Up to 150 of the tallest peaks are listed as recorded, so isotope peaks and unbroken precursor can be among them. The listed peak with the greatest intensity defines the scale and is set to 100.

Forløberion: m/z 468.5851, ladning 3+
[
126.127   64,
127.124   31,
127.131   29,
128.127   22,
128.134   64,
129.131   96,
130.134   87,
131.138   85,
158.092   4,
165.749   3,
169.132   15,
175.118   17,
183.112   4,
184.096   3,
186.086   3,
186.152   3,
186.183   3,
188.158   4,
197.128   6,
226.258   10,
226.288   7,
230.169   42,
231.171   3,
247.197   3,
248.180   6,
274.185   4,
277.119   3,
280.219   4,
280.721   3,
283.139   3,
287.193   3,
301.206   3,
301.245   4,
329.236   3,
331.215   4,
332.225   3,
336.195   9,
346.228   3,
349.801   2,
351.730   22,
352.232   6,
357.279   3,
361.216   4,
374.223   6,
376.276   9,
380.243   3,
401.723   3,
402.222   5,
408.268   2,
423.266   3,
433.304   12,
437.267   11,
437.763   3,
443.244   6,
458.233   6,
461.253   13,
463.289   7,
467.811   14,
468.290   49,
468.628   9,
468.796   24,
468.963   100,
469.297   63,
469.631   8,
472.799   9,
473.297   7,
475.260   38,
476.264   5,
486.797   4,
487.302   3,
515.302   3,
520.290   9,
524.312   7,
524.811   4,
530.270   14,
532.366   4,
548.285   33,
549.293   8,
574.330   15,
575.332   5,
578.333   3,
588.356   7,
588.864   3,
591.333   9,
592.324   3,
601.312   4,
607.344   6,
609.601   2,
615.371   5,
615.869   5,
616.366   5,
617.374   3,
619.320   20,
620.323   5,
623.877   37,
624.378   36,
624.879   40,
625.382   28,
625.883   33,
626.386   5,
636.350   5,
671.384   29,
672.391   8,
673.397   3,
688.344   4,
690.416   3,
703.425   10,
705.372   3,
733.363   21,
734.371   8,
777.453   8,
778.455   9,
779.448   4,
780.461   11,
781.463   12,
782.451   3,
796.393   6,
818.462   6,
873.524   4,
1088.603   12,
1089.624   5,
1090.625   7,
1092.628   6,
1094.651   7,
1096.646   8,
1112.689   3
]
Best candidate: [TMT6plex]-GSSSANPVNSVR - confident, 99%
Modified residues: a TMT 6/10/11-plex tag on the N-terminus
Calculated mass: 1402.7367 Da
Observed mass: 1402.733 Da
Interpreted peaks: 175.118 is y1; 274.185 is y2; 361.216 is y3; 475.260 is y4; 574.330 is y5; 671.384 is y6; 336.195 is y6(2+); 287.193 is b1; 374.223 is b2; 461.253 is b3; 548.285 is b4; 619.320 is b5; 733.363 is b6; 158.092 is y1-17; 458.233 is y4-17; 443.244 is b3-18; 530.270 is b4-18; 601.312 is b5-18; 346.228 is a2; 520.290 is a4; 705.372 is a6; 283.139 is internal-ANP; 230.169 is intact tag; 126.127 is reporter ion; 127.124 is reporter ion; 127.131 is reporter ion; 128.127 is reporter ion; 128.134 is reporter ion; 129.131 is reporter ion; 130.134 is reporter ion; 131.138 is reporter ion; 231.171 is intact tag+i; 476.264 is y4+i; 549.293 is b4+i; 575.332 is y5+i; 620.323 is b5+i; 672.391 is y6+i; 673.397 is y6+2i; 734.371 is b6+i

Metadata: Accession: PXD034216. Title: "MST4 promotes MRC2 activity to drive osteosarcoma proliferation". The sample comes from Homo sapiens. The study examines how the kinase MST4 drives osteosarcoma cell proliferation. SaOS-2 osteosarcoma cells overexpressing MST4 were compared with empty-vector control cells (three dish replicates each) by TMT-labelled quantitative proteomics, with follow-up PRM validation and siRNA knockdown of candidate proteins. Experimental condition: strain: SaOS-2; material: osteosarcoma cells; tmt mix: MST4 overexpression and empty vector control, three replicates each. The protein sample was treated with trypsin for digestion. The instrument was Orbitrap Fusion, and the fragmentation method was HCD.